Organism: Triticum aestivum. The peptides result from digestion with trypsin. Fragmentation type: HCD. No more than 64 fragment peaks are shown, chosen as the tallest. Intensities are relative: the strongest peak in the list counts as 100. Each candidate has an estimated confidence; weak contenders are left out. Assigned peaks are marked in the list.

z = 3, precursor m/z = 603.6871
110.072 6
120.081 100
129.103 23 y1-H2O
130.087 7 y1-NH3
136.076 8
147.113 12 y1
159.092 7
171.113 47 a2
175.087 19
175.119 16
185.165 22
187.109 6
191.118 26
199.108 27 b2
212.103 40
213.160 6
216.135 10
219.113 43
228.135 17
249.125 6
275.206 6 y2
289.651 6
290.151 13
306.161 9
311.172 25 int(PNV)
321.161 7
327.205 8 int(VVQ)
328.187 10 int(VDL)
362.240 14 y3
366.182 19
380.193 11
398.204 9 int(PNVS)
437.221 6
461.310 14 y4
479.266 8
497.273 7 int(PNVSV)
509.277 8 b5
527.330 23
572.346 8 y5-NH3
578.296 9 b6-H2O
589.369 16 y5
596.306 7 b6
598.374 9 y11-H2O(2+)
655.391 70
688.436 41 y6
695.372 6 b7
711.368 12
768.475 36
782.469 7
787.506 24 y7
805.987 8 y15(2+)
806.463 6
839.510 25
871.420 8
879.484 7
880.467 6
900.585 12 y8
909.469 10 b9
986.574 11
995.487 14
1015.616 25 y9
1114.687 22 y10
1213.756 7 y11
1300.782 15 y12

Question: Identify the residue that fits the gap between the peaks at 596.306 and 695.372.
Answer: Measured gap 99.066 versus residue mass 99.068: a match to valine (V).

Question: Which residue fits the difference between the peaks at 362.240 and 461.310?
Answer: The gap comes to 99.070. The residue that fits is valine (V), residue mass 99.068.

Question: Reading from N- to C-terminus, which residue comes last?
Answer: Residue: lysine (K).

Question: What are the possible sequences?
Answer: PTPNVSVVDLVVQVSKK [0.99]